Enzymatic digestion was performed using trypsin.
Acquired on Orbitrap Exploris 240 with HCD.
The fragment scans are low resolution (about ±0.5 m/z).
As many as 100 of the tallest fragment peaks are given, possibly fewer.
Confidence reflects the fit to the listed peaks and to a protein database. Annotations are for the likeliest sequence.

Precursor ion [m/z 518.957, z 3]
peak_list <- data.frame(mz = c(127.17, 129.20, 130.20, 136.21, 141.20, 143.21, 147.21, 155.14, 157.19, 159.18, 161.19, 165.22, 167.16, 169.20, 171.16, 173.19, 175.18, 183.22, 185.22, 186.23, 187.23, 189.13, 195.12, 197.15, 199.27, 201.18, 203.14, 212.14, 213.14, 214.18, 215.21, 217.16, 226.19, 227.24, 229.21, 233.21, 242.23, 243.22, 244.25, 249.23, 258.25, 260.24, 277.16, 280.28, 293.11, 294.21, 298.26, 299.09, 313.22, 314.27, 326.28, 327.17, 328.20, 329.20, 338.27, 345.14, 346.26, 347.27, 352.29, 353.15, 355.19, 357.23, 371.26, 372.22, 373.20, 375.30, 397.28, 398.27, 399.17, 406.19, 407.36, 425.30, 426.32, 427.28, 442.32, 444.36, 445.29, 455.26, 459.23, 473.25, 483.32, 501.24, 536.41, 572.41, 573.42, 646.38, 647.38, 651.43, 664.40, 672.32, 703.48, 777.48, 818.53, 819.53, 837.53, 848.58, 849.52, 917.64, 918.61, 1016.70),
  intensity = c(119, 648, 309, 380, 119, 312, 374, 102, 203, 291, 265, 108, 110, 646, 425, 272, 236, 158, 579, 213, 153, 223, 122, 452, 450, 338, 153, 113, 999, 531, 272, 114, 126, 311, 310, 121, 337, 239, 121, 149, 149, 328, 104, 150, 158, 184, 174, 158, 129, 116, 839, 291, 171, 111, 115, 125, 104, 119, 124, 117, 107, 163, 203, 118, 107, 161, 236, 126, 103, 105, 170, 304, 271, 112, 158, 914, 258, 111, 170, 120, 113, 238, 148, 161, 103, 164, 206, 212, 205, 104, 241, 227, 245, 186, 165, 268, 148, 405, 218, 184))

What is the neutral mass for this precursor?
Take the m/z, subtract 1.00728, multiply what remains by 3, and you get 1553.849 Da.

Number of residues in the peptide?
It has 14 residues.

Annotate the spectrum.
129.20 -> y1-H2O; 147.21 -> y1; 197.15 -> b2-NH3; 242.23 -> y2-H2O; 260.24 -> y2; 294.21 -> b3-NH3; 347.27 -> y3; 444.36 -> y4; 445.29 -> y4 13C; 459.23 -> y8++; 572.41 -> y5; 703.48 -> y6; 818.53 -> y7; 917.64 -> y8; 918.61 -> y8 13C; 1016.70 -> y9

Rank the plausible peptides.
VNPDLVVDMKPSLK
How sure: confident
Other contenders: n/a

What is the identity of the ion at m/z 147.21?
m/z 147.21: y1, the last residue (K), charge 1+.

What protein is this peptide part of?
Zinc finger RNA-binding protein isoform X1 (552046, A0A7M7GMW9), residues 463 to 476.

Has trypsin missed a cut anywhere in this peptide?
There are none.